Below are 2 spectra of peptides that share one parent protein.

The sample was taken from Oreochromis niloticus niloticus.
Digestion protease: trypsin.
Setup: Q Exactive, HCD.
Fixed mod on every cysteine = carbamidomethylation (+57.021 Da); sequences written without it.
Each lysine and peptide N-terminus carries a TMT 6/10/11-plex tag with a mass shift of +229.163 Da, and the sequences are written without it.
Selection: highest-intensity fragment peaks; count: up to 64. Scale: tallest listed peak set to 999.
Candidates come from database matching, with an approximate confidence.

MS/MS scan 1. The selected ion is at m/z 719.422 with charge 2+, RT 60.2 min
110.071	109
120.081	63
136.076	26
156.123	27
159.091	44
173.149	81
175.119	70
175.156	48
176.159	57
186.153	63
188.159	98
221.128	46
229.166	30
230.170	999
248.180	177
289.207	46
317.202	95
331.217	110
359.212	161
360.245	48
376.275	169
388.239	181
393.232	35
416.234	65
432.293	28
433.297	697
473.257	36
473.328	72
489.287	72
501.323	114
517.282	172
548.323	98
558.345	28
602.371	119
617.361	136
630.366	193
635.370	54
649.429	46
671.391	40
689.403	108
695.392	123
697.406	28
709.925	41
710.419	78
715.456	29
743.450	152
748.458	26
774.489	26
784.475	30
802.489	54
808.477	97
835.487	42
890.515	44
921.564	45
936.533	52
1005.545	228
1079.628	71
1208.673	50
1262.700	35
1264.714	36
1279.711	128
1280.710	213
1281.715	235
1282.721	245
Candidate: EGTLLFDGK [99%]
Ion assignments:
110.071	109	unknown
120.081	63	Imm-F
136.076	26	unknown
156.123	27	unknown
159.091	44	unknown
173.149	81	unknown
175.119	70	unknown
175.156	48	unknown
176.159	57	unknown
186.153	63	unknown
188.159	98	unknown
221.128	46	unknown
229.166	30	unknown
230.170	999	tag ion
248.180	177	unknown
289.207	46	unknown
317.202	95	unknown
331.217	110	a1
359.212	161	b1
360.245	48	unknown
376.275	169	y1
388.239	181	a2
393.232	35	unknown
416.234	65	b2
432.293	28	unknown
433.297	697	y2
473.257	36	unknown
473.328	72	unknown
489.287	72	a3
501.323	114	unknown
517.282	172	b3
548.323	98	y3
558.345	28	unknown
602.371	119	a4
617.361	136	unknown
630.366	193	b4
635.370	54	unknown
649.429	46	unknown
671.391	40	unknown
689.403	108	unknown
695.392	123	y4
697.406	28	unknown
709.925	41	unknown
710.419	78	precursor-H2O 2+
715.456	29	a5
743.450	152	b5
748.458	26	unknown
774.489	26	unknown
784.475	30	unknown
802.489	54	unknown
808.477	97	y5
835.487	42	unknown
890.515	44	b6
921.564	45	y6
936.533	52	unknown
1005.545	228	b7
1079.628	71	y8
1208.673	50	unknown
1262.700	35	unknown
1264.714	36	unknown
1279.711	128	unknown
1280.710	213	unknown
1281.715	235	unknown
1282.721	245	unknown

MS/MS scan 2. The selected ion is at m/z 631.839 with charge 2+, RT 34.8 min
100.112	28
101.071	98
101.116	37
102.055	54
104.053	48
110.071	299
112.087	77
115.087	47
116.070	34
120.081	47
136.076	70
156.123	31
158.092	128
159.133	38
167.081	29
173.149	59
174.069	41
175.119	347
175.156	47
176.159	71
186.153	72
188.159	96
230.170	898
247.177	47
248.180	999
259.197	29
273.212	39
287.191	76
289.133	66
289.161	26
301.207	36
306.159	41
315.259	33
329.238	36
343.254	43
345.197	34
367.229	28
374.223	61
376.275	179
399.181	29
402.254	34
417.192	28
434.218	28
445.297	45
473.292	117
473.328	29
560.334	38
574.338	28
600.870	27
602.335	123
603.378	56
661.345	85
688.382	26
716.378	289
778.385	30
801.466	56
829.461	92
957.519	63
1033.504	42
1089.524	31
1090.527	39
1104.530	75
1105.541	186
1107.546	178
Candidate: GSVENIQMR [99%]
Ion assignments:
100.112	28	unknown
101.071	98	Imm-Q
101.116	37	unknown
102.055	54	Imm-E
104.053	48	Imm-M
110.071	299	unknown
112.087	77	Imm-R-NH3
115.087	47	unknown
116.070	34	unknown
120.081	47	unknown
136.076	70	unknown
156.123	31	unknown
158.092	128	y1-NH3
159.133	38	unknown
167.081	29	unknown
173.149	59	unknown
174.069	41	unknown
175.119	347	y1
175.156	47	unknown
176.159	71	unknown
186.153	72	unknown
188.159	96	unknown
230.170	898	tag ion
247.177	47	unknown
248.180	999	unknown
259.197	29	a1
273.212	39	unknown
287.191	76	b1
289.133	66	y2-NH3
289.161	26	unknown
301.207	36	unknown
306.159	41	y2
315.259	33	unknown
329.238	36	unknown
343.254	43	unknown
345.197	34	unknown
367.229	28	unknown
374.223	61	b2
376.275	179	unknown
399.181	29	unknown
402.254	34	unknown
417.192	28	y3-NH3
434.218	28	y3
445.297	45	a3
473.292	117	b3
473.328	29	unknown
560.334	38	unknown
574.338	28	a4
600.870	27	unknown
602.335	123	b4
603.378	56	unknown
661.345	85	y5
688.382	26	a5
716.378	289	b5
778.385	30	unknown
801.466	56	a6
829.461	92	b6
957.519	63	b7
1033.504	42	unknown
1089.524	31	unknown
1090.527	39	unknown
1104.530	75	unknown
1105.541	186	unknown
1107.546	178	unknown

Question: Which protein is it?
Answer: Small RNA binding exonuclease protection factor La (SSB, A0A669B0A8).

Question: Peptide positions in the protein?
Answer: GSVENIQMR (133-141), EGTLLFDGK (269-277).

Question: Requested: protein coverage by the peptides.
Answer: The peptides cover 18 of the 380 residues, i.e. 5%.